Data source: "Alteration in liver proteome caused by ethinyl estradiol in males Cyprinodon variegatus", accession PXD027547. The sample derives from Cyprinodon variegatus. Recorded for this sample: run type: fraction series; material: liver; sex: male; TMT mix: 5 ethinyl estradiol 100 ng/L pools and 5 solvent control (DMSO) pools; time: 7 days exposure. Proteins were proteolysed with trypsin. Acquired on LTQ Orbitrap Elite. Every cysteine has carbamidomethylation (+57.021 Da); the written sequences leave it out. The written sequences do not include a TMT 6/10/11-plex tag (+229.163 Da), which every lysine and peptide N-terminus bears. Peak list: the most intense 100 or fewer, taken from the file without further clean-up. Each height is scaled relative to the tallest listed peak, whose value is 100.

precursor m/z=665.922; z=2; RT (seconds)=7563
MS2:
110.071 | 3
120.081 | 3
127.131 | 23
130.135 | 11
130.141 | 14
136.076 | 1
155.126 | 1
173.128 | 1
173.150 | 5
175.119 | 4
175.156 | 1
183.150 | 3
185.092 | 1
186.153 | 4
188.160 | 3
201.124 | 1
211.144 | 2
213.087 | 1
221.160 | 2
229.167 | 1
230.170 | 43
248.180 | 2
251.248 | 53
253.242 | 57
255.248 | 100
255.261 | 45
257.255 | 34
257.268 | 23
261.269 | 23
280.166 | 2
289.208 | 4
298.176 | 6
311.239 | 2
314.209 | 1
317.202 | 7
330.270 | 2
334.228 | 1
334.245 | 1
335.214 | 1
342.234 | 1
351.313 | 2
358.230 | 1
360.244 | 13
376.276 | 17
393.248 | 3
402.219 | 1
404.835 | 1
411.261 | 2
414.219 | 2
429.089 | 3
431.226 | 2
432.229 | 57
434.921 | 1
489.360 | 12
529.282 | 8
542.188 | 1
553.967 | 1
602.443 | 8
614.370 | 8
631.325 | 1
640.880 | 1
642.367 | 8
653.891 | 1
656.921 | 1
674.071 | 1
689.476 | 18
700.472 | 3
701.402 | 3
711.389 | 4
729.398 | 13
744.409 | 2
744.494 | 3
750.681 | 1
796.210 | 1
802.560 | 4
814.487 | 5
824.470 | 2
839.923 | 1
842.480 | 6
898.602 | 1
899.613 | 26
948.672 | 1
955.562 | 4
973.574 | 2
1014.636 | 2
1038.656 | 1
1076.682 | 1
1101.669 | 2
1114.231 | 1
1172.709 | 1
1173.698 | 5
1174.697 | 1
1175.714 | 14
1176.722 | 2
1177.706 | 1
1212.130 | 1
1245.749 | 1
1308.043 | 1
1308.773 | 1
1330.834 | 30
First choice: SDPISLLK
Reliability: 0.99
Close rivals: none in contention
Theoretical neutral mass: 1329.8273 Da | Explained intensity: 43% | Precursor neutral mass: 1329.829 Da
Ions assigned: 127.131 reporter ion | 130.135 reporter ion | 130.141 reporter ion | 230.170 intact tag | 280.166 int PIS-H2O | 289.208 a1 | 298.176 int PIS | 314.209 int ISL | 317.202 b1 | 376.276 y1 | 411.261 int PISL | 414.219 b2-H2O | 432.229 b2 | 489.360 y2 | 529.282 b3 | 602.443 y3 | 614.370 a4 | 642.367 b4 | 656.921 precursor-H2O++ | 689.476 y4 | 701.402 a5 | 711.389 b5-H2O | 729.398 b5 | 802.560 y5 | 814.487 a6 | 824.470 b6-H2O | 842.480 b6 | 899.613 y6 | 955.562 b7 | 1014.636 y7 | 1330.834 precursor
Likely also present: QASDLISVLR (2+, m/z 665.90): 175.119 y1 | 631.325 b4 | 700.472 y6 | 744.409 b5 | 973.574 y9